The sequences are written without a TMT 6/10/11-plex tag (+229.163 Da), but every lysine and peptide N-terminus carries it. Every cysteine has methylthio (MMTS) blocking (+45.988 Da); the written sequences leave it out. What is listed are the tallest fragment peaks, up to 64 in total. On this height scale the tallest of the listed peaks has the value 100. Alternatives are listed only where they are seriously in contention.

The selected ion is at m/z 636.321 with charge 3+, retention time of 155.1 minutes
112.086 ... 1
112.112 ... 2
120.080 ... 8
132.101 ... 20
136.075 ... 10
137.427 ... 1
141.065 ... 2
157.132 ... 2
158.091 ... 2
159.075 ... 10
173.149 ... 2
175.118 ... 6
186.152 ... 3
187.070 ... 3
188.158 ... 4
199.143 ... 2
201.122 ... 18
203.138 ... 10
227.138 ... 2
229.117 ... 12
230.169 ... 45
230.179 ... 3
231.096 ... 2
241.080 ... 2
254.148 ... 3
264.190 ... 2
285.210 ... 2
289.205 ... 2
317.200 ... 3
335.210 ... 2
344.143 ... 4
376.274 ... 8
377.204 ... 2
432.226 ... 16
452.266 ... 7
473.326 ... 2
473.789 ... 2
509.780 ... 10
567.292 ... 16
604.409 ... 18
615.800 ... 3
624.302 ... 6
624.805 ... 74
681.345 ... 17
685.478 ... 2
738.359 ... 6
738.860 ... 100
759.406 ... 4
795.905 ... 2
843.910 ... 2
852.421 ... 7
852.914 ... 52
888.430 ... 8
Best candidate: SDNKDDDIDIDAI
ID confidence: high, 99%
PTMs: only the fixed ones; Molecular formula: C74[13C]8H133N17[15N]2O32; Calculated mass: 1905.9573 Da; Cleavages seen: 10 of 12; Stretches of unproven order: N3-K4, I10-D11
Assignments:
738.860 → b9²⁺
624.805 → b7²⁺
852.914 → b11²⁺
230.169 → tag ion
132.101 → y1
201.122 → int DI-CO
681.345 → b8²⁺
432.226 → b2
567.292 → b6²⁺
229.117 → int DI
159.075 → int DA-CO
203.138 → y2
509.780 → b5²⁺
888.430 → b12²⁺
452.266 → b4²⁺
344.143 → int DDI
317.200 → b1
615.800 → b7-H2O²⁺
187.070 → int DA
843.910 → b11-H2O²⁺
289.205 → a1

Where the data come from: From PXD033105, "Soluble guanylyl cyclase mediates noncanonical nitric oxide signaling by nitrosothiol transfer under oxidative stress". Species listed for the study: Mus musculus and Rattus norvegicus. Cleaved with trypsin. Note that the instrument was Q Exactive HF.